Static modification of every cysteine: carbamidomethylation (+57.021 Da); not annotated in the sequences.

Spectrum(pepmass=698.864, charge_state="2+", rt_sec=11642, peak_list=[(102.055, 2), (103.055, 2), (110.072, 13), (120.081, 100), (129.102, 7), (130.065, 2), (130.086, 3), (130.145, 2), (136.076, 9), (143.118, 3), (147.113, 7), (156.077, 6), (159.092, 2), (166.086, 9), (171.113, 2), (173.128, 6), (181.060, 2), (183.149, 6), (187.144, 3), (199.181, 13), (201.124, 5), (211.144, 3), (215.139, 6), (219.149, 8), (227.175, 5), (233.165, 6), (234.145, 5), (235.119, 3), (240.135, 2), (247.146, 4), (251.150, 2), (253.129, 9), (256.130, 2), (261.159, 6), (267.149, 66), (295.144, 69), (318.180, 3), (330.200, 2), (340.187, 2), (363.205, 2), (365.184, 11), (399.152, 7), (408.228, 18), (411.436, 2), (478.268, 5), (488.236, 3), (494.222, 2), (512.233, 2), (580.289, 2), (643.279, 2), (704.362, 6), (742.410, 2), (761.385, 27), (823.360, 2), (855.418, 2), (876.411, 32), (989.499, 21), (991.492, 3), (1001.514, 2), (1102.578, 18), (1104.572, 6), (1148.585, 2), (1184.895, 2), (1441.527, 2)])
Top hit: FFLIN(deam)GPEIMSK
How sure: secure
PTMs: deamidation on N5; Formula: C66H101N13O18S; Cleavages seen: 9 of 11; Protein's organism: Homo sapiens; Observed mass: 1395.713 Da; Residues the ladder does not order: P7-E8
Peak labels:
immonium E	102.055
immonium F	120.081
y1-H2O	129.102
y1-NH3	130.086
y1	147.113
internal-LI-CO	199.181
internal-LI	227.175
internal-FL-CO	233.165
y2	234.145
internal-FL	261.159
a2	267.149
b2	295.144
internal-PEI	340.187
y3	365.184
internal-N(deam)GPE	399.152
b3	408.228
y4	478.268
y6	704.362
y7	761.385
y8	876.411
y9	989.499
y10	1102.578

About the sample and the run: The material is from Homo sapiens. The sample: material: peripheral blood mononuclear cell nuclear extract; treatment: none (nuclear proteome); extract: nuclear extract, FASP digest; method: label-free, SAX fractionation; fraction: SAX pH 4. Method used for fragmentation: HCD.